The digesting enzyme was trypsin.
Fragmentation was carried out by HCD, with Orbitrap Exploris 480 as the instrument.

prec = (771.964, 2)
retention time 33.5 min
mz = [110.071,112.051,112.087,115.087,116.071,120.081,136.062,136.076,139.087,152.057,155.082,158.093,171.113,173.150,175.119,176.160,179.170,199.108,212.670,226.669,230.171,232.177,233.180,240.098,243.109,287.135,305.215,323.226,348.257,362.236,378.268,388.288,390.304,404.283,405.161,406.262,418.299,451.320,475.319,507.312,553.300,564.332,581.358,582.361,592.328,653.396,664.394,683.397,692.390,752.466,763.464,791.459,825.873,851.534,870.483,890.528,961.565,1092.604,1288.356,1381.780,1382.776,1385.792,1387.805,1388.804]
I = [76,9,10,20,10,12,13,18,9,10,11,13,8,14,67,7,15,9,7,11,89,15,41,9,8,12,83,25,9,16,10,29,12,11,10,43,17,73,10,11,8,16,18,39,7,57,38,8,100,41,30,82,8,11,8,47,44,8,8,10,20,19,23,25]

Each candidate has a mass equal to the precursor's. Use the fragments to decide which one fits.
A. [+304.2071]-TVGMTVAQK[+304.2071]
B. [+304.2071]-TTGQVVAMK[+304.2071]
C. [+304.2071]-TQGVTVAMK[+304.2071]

Select B ([+304.2071]-TTGQVVAMK[+304.2071]). Match counts for b and y ions: 3 for A, 13 for B and 9 for C.

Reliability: 99%
Annotated peaks: [(287.14, "int TGQ"), (305.22, "tag ion"), (378.27, "a1"), (406.26, "b1"), (451.32, "y1"), (507.31, "b2"), (564.33, "b3"), (582.36, "y2"), (653.40, "y3"), (664.39, "a4"), (692.39, "b4"), (752.47, "y4"), (763.46, "a5"), (791.46, "b5"), (851.53, "y5"), (890.53, "b6"), (961.57, "b7"), (1092.60, "b8")]